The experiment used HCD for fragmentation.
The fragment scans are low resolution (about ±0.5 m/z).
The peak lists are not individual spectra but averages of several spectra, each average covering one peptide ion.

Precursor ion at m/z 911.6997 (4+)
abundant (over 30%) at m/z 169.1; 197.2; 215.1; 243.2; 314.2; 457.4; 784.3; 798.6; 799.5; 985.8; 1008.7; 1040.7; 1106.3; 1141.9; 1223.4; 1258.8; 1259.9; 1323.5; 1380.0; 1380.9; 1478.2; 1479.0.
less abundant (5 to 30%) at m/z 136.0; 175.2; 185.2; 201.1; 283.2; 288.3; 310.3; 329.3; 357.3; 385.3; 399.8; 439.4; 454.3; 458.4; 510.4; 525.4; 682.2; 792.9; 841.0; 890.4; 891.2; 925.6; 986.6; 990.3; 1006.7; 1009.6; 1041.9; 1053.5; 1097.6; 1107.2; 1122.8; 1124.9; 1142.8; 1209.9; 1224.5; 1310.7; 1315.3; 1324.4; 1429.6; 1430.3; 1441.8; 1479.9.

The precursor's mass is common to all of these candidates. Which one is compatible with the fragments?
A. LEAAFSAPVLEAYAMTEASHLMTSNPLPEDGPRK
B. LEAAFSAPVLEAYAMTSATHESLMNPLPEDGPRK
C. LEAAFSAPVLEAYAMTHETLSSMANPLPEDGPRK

Option A. In terms of matched b and y ions, the counts are 24 for A, 19 for B and 20 for C.

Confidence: 99%
Peak identities: 136.0 is Y immonium; 215.1 is a2; 243.2 is b2; 310.3 is b6^2; 314.2 is b3; 357.3 is a4; 385.3 is b4; 399.8 is y7^2; 439.4 is y4-H2O; 457.4 is y4; 458.4 is y4 isotope; 798.6 is y7; 799.5 is y7 isotope; 925.6 is y17^2; 985.8 is y27^3; 990.3 is y18^2; 1008.7 is y9; 1009.6 is y9 isotope; 1040.7 is y19^2; 1106.3 is y20^2; 1141.9 is y21^2; 1223.4 is y22^2; 1258.8 is y23^2; 1310.7 is y12; 1323.5 is y24^2; 1380.0 is y25^2; 1429.6 is y26^2; 1441.8 is y13; 1478.2 is y27^2